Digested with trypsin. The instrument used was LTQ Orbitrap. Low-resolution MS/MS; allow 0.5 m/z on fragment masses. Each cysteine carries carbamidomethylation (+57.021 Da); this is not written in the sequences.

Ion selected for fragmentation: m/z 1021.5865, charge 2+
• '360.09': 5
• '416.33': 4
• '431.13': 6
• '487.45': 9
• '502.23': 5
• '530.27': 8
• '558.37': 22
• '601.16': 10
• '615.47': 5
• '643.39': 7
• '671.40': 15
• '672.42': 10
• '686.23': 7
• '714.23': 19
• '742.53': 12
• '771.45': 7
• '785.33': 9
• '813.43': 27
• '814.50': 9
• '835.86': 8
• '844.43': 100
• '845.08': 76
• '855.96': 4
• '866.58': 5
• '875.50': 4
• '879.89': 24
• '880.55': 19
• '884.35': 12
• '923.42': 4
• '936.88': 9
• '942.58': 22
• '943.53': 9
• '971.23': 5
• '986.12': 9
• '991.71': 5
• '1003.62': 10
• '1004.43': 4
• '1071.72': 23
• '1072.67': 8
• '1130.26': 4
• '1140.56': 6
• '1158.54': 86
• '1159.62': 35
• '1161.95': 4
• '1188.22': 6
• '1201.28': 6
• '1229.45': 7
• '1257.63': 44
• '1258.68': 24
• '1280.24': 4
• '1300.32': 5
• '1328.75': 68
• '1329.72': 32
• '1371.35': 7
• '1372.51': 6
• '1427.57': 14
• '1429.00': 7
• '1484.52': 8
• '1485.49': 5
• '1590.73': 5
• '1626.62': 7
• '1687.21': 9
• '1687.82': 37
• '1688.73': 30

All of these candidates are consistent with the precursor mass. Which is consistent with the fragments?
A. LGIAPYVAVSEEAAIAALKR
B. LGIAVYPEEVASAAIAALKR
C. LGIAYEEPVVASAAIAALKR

A, sequence LGIAPYVAVSEEAAIAALKR. Matched b and y ions by option: 27 for A, 19 for B and 17 for C.

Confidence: confident
Assigned peaks:
y16^2+: 844.43
y11: 1158.54
y13: 1328.75
y12: 1257.63
y16: 1687.82
y11 isotope: 1159.62
y13 isotope: 1329.72
y16 isotope: 1688.73
y8: 813.43
y12 isotope: 1258.68
y17^2+: 879.89
y10: 1071.72
y9: 942.58
y5: 558.37
b7: 714.23
y6: 671.40
y14: 1427.57
y7: 742.53
b9: 884.35
y9 isotope: 943.53
y18^2+: 936.88
b8: 785.33
y8 isotope: 814.50
y4: 487.45
y10 isotope: 1072.67
b15: 1484.52
a7: 686.23
b17: 1626.62
b12: 1229.45
y11-H2O: 1140.56
b15 isotope: 1485.49
b9-H2O: 866.58
y15: 1590.73
y3: 416.33